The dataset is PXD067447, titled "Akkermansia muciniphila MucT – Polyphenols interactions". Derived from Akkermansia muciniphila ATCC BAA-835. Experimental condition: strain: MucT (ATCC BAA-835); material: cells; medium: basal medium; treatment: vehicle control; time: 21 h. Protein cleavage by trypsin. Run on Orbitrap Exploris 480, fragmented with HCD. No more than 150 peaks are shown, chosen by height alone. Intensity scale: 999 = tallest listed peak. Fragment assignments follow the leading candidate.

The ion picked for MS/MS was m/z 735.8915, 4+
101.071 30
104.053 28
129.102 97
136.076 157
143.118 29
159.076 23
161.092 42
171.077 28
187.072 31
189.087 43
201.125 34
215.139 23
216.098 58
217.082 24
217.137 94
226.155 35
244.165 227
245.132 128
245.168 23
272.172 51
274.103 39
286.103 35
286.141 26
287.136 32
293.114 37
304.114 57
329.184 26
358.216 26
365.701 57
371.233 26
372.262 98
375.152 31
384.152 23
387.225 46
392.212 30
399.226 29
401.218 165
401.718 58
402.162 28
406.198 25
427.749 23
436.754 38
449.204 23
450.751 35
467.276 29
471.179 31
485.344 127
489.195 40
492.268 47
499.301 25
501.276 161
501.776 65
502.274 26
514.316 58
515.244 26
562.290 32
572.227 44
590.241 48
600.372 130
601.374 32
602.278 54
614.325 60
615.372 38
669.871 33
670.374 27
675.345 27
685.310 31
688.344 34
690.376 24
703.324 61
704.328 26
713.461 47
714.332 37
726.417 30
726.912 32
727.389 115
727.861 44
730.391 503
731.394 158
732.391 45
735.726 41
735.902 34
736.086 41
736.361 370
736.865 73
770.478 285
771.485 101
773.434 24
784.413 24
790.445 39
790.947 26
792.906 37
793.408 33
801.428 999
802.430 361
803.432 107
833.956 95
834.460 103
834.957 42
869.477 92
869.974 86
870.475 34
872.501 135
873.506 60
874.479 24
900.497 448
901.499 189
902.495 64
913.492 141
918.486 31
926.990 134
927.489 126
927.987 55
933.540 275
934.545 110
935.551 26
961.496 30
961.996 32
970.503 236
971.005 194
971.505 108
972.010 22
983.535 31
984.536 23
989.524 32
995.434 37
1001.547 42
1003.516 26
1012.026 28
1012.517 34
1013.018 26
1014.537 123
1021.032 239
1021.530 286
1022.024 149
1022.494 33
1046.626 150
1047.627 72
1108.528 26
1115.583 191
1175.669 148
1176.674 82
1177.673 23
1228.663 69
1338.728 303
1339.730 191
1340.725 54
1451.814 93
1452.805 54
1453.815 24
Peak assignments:
y2: 244.165
y3: 372.262
y4: 485.344
y5: 600.372
y6: 713.461
y7: 770.478
y8: 933.540
y8^2: 467.276
y9: 1046.626
y10: 1175.669
y11: 1338.728
y11^2: 669.871
y12: 1451.814
y12^2: 726.417
y13^2: 790.445
y14^2: 833.956
y15^2: 869.477
y16^2: 926.990
y17^2: 970.503
y18^2: 1021.032
b4: 514.316
b5: 615.372
b6: 730.391
b6^2: 365.701
b7: 801.428
b7^2: 401.218
b8: 900.497
b8^2: 450.751
b9: 1001.547
b9^2: 501.276
y1-H2O: 129.102
y2-H2O: 226.155
y16-NH3^2: 918.486
y17-H2O^2: 961.496
y18-H2O^2: 1012.026
b7-NH3: 784.413
b7-H2O^2: 392.212
b9-H2O: 983.535
b9-H2O^2: 492.268
b15-H2O^2: 792.906
a7: 773.434
a8: 872.501
internal AS: 159.076
internal TS-CO: 161.092
internal TS-H2O: 171.077
internal DA: 187.072
internal TS: 189.087
internal VT: 201.125
internal LT: 215.139
internal SQ: 216.098
internal TD: 217.082
internal ML-CO: 217.137
internal ML: 245.132
internal SDA: 274.103
internal TSD-H2O: 286.103
internal DAV: 286.141
internal ASQ: 287.136
internal YE: 293.114
internal TSD: 304.114
internal SQI: 329.184
internal TSDA: 375.152
internal GIDI: 399.226
internal DASQ: 402.162
internal IYE: 406.198
internal YGID: 449.204
Q immonium: 101.071
M immonium: 104.053
Y immonium: 136.076
y2 M+1: 245.168
b7^2 M+1: 401.718
b9^2 M+1: 501.776
b9^2 M+2: 502.274
y5 M+1: 601.374
y11^2 M+1: 670.374
y12^2 M+1: 726.912
b6 M+1: 731.394
b6 M+2: 732.391
y7 M+1: 771.485
y13^2 M+1: 790.947
b15-H2O^2 M+1: 793.408
b7 M+1: 802.430
b7 M+2: 803.432
y14^2 M+1: 834.460
y14^2 M+2: 834.957
y15^2 M+1: 869.974
y15^2 M+2: 870.475
a8 M+1: 873.506
b8 M+1: 901.499
b8 M+2: 902.495
y16^2 M+1: 927.489
y16^2 M+2: 927.987
y8 M+1: 934.545
y8 M+2: 935.551
y17-H2O^2 M+1: 961.996
y17^2 M+1: 971.005
y17^2 M+2: 971.505
y17^2 M+3: 972.010
b9-H2O M+1: 984.536
y18^2 M+1: 1021.530
y18^2 M+2: 1022.024
y9 M+1: 1047.627
y10 M+1: 1176.674
y10 M+2: 1177.673
y11 M+1: 1339.730
y11 M+2: 1340.725
y12 M+1: 1452.805
y12 M+2: 1453.815
Candidates: {"LRMLTDAVTSDASQIYELYGIDIKPK": "secure, 99%"}
Mods: none
Elemental formula: C131H214N32O42S
Calculated monoisotopic mass: 2939.5314 Da
Cleavages seen: 21 of 25
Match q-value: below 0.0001
Protein: Transcriptional regulator, MarR family with acetyltransferase activity (Amuc_0834, B2UQD2)
Neutral mass: 2939.537 Da
Residues the ladder does not order: L1-L4, P25-K26